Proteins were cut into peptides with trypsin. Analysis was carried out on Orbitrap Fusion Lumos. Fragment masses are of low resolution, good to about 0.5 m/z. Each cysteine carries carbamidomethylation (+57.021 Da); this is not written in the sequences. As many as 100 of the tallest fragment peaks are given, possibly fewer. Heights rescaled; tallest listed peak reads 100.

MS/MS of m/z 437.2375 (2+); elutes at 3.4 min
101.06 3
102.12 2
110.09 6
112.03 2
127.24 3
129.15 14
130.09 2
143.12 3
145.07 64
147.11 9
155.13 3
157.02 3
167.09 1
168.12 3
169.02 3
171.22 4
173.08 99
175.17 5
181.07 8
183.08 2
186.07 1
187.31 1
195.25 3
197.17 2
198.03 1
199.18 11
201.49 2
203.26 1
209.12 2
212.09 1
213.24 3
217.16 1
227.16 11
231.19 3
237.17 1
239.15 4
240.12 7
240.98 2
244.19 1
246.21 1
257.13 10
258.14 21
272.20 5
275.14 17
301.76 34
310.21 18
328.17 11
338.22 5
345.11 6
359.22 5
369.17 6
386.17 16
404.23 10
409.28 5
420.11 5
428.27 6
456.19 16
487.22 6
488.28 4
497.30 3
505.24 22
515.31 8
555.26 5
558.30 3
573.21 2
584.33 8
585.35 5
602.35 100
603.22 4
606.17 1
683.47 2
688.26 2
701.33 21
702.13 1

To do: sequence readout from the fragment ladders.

For precursor m/z 437.2375 and charge 2+: neutral mass 872.460 Da.

The y-ion series, read from the C-terminus, with a start of 19.018 (water plus a proton):
y1 147.11: +128.09 = K/Q
y2 275.14: +128.03 = K/Q
y3 404.23: +129.09 = E
y4 505.24: +101.01 = T
y5 602.35: +97.11 = P
y6 701.33: +98.98 = V
Remainder from the last y ion to MH+: 172.14 = a mass that would fit A + T, or D + G

b ladder from the N-terminus, baseline proton = 1.007:
b2 173.08: +172.07 = a mass that would fit A + T, or D + G
b3 272.20: +99.12 = V
b4 369.17: +96.97 = P

Partial sequence: [172.07]VPTE(K/Q)(K/Q).

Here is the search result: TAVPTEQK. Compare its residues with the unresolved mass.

TA weighs 172.085, for the gap of 172.07.
The peptide's calculated mass is 872.460 Da.

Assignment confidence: 99%
Annotation: y1-H2O 129.15, a2 145.07, y1 147.11, b2-H2O 155.13, b2 173.08, y2-H2O 257.13, y2-NH3 258.14, b3 272.20, y2 275.14, y5++ 301.76, b4 369.17, y3-H2O 386.17, y3 404.23, y4-H2O 487.22, y4 505.24, y5-H2O 584.33, y5 602.35, y5 M+1 603.22, y6 701.33